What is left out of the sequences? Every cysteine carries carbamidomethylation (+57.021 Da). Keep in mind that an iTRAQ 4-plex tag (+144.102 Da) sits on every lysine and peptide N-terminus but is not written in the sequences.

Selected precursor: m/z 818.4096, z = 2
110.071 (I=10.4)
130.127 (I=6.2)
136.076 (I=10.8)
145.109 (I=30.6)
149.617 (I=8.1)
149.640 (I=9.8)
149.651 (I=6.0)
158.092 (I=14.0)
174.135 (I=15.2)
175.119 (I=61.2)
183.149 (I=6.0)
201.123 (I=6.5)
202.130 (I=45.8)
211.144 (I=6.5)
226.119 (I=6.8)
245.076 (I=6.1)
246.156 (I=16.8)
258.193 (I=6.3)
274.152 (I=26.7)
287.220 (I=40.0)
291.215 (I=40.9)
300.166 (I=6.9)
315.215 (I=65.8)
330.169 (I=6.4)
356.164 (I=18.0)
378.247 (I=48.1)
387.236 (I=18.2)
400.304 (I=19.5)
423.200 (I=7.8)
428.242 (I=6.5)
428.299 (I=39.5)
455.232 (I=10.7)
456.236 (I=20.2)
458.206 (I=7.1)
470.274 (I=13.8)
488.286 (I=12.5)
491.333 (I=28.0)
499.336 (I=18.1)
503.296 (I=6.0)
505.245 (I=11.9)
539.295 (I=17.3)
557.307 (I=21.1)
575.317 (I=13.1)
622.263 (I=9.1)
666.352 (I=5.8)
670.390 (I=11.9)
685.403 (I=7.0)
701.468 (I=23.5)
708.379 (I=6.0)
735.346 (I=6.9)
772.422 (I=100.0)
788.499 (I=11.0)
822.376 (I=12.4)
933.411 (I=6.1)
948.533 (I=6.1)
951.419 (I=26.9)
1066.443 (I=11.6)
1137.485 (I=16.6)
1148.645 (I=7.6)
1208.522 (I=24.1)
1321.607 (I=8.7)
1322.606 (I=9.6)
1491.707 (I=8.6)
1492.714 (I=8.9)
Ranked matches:
#1 GILAADESIGSMGN(+0.98)R 95%
PTMs: deamidation on N14
Calculated monoisotopic mass: 1634.8056 Da
Intensity explained: 44%
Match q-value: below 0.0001
From protein: Fructose-bisphosphate aldolase (Aldoart1, A6ZI46)
Residues: 84-98
Protein's organism: Mus musculus
Neutral mass: 1634.805 Da
Ion assignments:
tag ion: 145.109
y1-NH3: 158.092
a1: 174.135
y1: 175.119
b1: 202.130
a2: 287.220
b2: 315.215
internal ESI: 330.169
a3: 400.304
b3: 428.299
b4: 499.336
y6: 622.263
b6: 685.403
y7: 735.346
y8: 822.376
y9-H2O: 933.411
y9: 951.419
y10: 1066.443
y11: 1137.485
y12: 1208.522
y13: 1321.607
y13 M+1: 1322.606

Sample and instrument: Source species: Mus musculus. Sample details: material: sperm; itraq mix: Cmtm4 knockout and wild type. Enzymatic digestion was performed using trypsin. Data were collected on Q Exactive.